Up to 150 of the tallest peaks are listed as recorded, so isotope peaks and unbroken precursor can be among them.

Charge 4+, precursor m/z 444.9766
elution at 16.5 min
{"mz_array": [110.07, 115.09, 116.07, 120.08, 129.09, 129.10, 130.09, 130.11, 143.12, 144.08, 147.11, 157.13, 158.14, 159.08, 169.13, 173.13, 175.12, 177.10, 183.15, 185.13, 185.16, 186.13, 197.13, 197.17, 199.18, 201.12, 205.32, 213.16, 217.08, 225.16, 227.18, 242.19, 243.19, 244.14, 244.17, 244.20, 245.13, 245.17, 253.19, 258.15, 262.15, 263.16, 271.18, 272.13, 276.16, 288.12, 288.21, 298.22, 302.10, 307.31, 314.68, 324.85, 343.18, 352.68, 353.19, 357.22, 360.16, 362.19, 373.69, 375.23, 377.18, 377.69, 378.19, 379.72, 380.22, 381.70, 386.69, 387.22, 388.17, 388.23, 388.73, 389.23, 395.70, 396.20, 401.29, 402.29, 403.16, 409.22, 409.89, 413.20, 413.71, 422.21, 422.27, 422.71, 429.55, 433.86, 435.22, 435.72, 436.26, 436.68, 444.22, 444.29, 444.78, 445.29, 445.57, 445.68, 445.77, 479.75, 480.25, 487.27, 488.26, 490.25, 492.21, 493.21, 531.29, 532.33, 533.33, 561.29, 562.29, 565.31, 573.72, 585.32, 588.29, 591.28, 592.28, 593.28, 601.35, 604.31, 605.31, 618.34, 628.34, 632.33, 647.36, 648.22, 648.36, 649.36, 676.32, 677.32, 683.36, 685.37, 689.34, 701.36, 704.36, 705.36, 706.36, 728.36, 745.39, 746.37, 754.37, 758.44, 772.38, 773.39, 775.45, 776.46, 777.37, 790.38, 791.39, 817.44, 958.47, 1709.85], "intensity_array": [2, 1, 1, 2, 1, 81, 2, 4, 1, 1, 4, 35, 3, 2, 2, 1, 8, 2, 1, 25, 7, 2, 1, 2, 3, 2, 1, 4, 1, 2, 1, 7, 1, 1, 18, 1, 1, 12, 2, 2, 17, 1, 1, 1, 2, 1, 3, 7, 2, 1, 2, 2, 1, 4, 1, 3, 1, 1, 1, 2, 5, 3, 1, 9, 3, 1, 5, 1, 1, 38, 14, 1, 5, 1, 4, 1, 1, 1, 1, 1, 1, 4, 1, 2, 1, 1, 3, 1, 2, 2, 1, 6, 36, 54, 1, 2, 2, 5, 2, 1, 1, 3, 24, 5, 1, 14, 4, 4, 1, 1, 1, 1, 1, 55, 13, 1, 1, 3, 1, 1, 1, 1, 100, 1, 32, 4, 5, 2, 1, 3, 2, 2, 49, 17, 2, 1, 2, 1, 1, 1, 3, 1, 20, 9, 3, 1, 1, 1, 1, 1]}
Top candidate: AEHHLTTPITDADVEK (prob. 90%)
PTMs: none | Mass error: +4.7 ppm | Backbone bonds with an ion: 10 of 15 | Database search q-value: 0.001 | Measured neutral mass: 1775.877 Da | Stretches of unproven order: A1-L5, P8-I9
Peak annotations: y1-H2O at 129.10, b7++ at 395.70, b7-H2O++ at 386.69, y6 at 676.32, y5 at 561.29, y1 at 147.11, y1-H2O 13C at 130.11, b8-H2O++ at 435.22, y3-H2O at 357.22, b7-H2O at 772.38, y7 at 777.37, y4 at 490.25, y2-H2O at 258.15, Imm-H at 110.07, y3 at 375.23, y2 at 276.16, b6 at 689.34, y1-NH3 at 130.09, y6 13C at 677.32, b5 at 588.29, b7++ 13C at 396.20, y5 13C at 562.29, b7-H2O 13C at 773.39, b8-H2O++ 13C at 435.72

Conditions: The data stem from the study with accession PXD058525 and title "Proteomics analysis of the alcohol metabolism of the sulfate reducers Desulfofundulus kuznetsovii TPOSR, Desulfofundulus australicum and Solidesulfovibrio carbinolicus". The proteins underwent trypsin digestion. Spectra were recorded on Orbitrap Exploris 480 using HCD fragmentation.